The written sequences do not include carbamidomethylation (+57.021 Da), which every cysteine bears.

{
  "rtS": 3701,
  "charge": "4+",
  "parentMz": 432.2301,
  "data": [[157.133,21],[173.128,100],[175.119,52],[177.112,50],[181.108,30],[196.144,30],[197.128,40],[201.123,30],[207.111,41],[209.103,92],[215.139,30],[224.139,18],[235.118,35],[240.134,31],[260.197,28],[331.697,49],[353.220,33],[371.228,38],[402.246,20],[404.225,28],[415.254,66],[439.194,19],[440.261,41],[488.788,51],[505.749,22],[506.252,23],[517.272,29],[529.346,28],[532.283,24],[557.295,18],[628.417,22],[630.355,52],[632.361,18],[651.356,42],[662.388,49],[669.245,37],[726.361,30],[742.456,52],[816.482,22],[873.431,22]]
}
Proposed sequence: HATEDDLKAIDKEIK
Certainty: 0.90
Mods: none
Chemical formula: C74H124N20O27
Calculated monoisotopic mass: 1724.8945 Da
Error: -1.8 ppm
Cleavages seen: 6 of 14
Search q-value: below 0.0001
Protein: Pyruvate dehydrogenase E1 component subunit alpha (pdhA, Q5LR89)
Position in protein: 289-303
Taxon: Ruegeria pomeroyi
Order not shown by the fragments: H1-A2, T3-E4, L7-K8, A9-I10, D11-E13, I14-K15
Annotation:
181.108: a2
209.103: b2
260.197: y2
371.228: y3-18
439.194: b4
632.361: y5
669.245: b6
816.482: y7
Further peaks fit a co-eluting peptide: QLLEAGVHFGHQTQR, 4+, precursor 430.98. Ions: y1 175.119, y3 404.225, y4 532.283, y6 726.361, y7 873.431

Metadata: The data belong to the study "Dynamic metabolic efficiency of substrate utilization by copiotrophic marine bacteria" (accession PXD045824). The study's record names Alteromonas macleodii and Ruegeria pomeroyi DSS-3. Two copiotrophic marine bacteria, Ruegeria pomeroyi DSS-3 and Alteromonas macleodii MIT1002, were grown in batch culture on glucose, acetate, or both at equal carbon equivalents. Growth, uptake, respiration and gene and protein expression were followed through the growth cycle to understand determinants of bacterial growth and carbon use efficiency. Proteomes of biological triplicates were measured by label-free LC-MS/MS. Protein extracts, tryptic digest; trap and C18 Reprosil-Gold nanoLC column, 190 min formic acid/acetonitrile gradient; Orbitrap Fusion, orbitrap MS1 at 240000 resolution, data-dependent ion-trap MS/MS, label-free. Proteins were digested with trypsin. MS used: Orbitrap Fusion.